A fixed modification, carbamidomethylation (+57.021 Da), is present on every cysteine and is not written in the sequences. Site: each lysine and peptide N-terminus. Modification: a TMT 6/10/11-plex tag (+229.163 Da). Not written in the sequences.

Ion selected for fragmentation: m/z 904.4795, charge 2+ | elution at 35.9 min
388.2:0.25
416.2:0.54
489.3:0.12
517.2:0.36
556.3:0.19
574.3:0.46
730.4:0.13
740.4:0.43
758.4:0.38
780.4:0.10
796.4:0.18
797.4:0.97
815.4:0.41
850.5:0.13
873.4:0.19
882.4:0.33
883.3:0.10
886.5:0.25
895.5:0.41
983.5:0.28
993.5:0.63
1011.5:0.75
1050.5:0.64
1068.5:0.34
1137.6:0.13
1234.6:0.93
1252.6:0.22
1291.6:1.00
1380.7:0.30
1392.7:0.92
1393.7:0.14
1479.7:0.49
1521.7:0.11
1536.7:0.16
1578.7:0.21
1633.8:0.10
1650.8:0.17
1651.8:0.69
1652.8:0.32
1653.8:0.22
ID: GETGPSGPVGP(ox)AGAVGPR (fair)
Marked peaks: 1291.6 y15; 797.4 y9; 1234.6 y14; 1392.7 y16; 1011.5 b9; 1050.5 y12; 993.5 y11; 416.2 b2; 1479.7 b15; 574.3 b4; 740.4 y8; 815.4 b7; 895.5 parent-H2O^2; 758.4 b6; 517.2 b3; 1068.5 b10; 1380.7 b14; 983.5 a9; 388.2 a2; 1252.6 b12; 556.3 y6 or b4-H2O; 1536.7 b16; 1393.7 y16 13C; 730.4 a6; 1137.6 y13; 489.3 a3; 1521.7 y17; 1633.8 b17; 780.4 y9-NH3

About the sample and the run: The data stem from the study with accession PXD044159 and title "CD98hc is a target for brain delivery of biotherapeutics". Sample source (organism): Homo sapiens. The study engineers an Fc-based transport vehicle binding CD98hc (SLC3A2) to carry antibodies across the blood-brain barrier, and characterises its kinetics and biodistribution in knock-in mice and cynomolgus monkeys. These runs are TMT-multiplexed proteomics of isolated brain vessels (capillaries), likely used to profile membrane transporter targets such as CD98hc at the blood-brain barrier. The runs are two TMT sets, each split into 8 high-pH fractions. Protein digestion was performed with trypsin. Spectra were acquired by CID fragmentation; the instrument was Orbitrap Fusion. Fragment m/z values are accurate only to about 0.5.